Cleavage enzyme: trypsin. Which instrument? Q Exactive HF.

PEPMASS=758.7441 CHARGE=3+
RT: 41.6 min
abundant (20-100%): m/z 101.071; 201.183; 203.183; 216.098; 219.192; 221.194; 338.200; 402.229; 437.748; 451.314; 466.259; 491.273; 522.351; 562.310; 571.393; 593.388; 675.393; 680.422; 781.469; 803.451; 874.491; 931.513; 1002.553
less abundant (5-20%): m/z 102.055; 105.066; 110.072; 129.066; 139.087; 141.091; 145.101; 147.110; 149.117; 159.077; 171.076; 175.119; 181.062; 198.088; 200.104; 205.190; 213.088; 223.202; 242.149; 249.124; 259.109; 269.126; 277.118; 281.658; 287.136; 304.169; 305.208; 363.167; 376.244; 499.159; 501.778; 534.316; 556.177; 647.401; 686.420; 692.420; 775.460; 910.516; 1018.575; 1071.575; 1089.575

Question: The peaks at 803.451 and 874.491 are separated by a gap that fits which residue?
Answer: The interval measures 71.040 and matches alanine (A), residue mass 71.037.

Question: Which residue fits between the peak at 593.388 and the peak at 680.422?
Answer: The residue matching the gap of 87.034 is serine (S), residue mass 87.032.

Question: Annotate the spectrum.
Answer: 451.31 = y1 +K[+304.2054] | 522.35 = y2 +A | 593.39 = y3 +A | 680.42 = y4 +S | 781.47 = y5 +T | 910.52 = y6 +E | 376.24 = b1 +[+304.2054]-A | 491.27 = b2 +D | 562.31 = b3 +A | 675.39 = b4 +L | 803.45 = b5 +Q | 874.49 = b6 +A | 931.51 = b7 +G | 1002.55 = b8 +A | 1089.58 = b9 +S | 1071.58 = b9-18 | 534.32 = a3 | 647.40 = a4 | 775.46 = a5 | 129.07 = internal AG | 159.08 = internal AS | 198.09 = internal SQ-18 | 200.10 = internal QA | 216.10 = internal SQ | 242.15 = internal LQ | 259.11 = internal FE-18 | 277.12 = internal FE | 287.14 = internal ASQ | 363.17 = internal SQF | 101.07 = immonium Q | 102.06 = immonium E | 305.21 = tag ion

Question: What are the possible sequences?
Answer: {"[+304.2054]-ADALQAGASQFETSAAK[+304.2054]": 0.99}

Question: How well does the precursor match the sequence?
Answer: m/z calculated: 758.7444. Resulting error: -0.4 ppm.

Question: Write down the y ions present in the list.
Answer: y1, y2, y3, y4, y5 and y6.

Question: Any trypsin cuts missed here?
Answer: No missed cleavages.